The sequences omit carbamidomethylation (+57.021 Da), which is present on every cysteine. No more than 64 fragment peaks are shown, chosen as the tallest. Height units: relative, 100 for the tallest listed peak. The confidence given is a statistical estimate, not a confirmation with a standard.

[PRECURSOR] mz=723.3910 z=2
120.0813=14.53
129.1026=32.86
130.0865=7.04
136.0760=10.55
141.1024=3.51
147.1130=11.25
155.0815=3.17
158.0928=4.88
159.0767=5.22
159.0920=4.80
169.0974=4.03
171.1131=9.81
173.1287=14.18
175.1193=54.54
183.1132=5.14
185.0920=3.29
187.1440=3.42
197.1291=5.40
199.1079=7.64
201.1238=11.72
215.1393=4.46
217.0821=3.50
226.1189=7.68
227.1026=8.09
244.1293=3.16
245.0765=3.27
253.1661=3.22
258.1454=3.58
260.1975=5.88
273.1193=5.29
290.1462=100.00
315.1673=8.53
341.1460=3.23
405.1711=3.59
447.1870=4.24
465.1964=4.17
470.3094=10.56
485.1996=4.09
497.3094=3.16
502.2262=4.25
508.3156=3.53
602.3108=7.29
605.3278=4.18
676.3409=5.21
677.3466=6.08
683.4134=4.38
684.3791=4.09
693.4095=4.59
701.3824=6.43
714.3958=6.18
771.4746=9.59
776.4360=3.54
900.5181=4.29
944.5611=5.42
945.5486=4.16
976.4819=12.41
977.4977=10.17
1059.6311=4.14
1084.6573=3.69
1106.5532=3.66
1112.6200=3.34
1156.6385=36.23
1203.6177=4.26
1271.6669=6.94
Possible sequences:
  VTLRPYLTPN(+0.98)DR: near certain, 99%
PTMs: deamidation on N10 | Calculated mass: 1444.7674 Da | Precursor mass error: +0.0 ppm | Share of listed intensity explained: 56% | Backbone bonds with an ion: 6 of 11 | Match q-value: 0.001 | Protein match: Aminopeptidase N (ANPEP, P15144) | Neutral mass: 1444.767 Da | Order not shown by the fragments: V1-T2, L3-R4, P5-T8
Identified fragments:
120.0813=14.53 "?"
129.1026=32.86 "?"
130.0865=7.04 "?"
136.0760=10.55 "Imm-Y"
141.1024=3.51 "?"
147.1130=11.25 "?"
155.0815=3.17 "?"
158.0928=4.88 "y1-NH3+"
159.0767=5.22 "?"
159.0920=4.80 "?"
169.0974=4.03 "?"
171.1131=9.81 "internal TP-CO"
173.1287=14.18 "a2+"
175.1193=54.54 "y1+"
183.1132=5.14 "b2-H2O+"
185.0920=3.29 "?"
187.1440=3.42 "internal TL-CO"
197.1291=5.40 "internal TL-H2O"
199.1079=7.64 "internal TP"
201.1238=11.72 "b2+"
215.1393=4.46 "internal TL"
217.0821=3.50 "?"
226.1189=7.68 "?"
227.1026=8.09 "?"
244.1293=3.16 "?"
245.0765=3.27 "?"
253.1661=3.22 "?"
258.1454=3.58 "?"
260.1975=5.88 "?"
273.1193=5.29 "y2-NH3+"
290.1462=100.00 "y2+"
315.1673=8.53 "?"
341.1460=3.23 "?"
405.1711=3.59 "y3+"
447.1870=4.24 "?"
465.1964=4.17 "?"
470.3094=10.56 "b4+"
485.1996=4.09 "y4-NH3+"
497.3094=3.16 "?"
502.2262=4.25 "y4+"
508.3156=3.53 "?"
602.3108=7.29 "?"
605.3278=4.18 "?"
676.3409=5.21 "?"
677.3466=6.08 "?"
683.4134=4.38 "?"
684.3791=4.09 "?"
693.4095=4.59 "?"
701.3824=6.43 "?"
714.3958=6.18 "?"
771.4746=9.59 "?"
776.4360=3.54 "?"
900.5181=4.29 "?"
944.5611=5.42 "b8+"
945.5486=4.16 "?"
976.4819=12.41 "y8+"
977.4977=10.17 "?"
1059.6311=4.14 "?"
1084.6573=3.69 "?"
1106.5532=3.66 "?"
1112.6200=3.34 "?"
1156.6385=36.23 "b10+"
1203.6177=4.26 "?"
1271.6669=6.94 "b11+"

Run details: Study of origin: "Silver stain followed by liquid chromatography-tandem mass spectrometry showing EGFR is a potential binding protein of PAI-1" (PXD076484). The sample was obtained from Homo sapiens. Experimental condition: strain: Panc-1; material: pancreatic ductal adenocarcinoma cells; treatment: pull-down with bait Flag-PAI-1; extract: anti-Flag immunoprecipitate. Proteolytic enzyme: trypsin. Instrument used: Q Exactive Plus. Fragmentation used: HCD.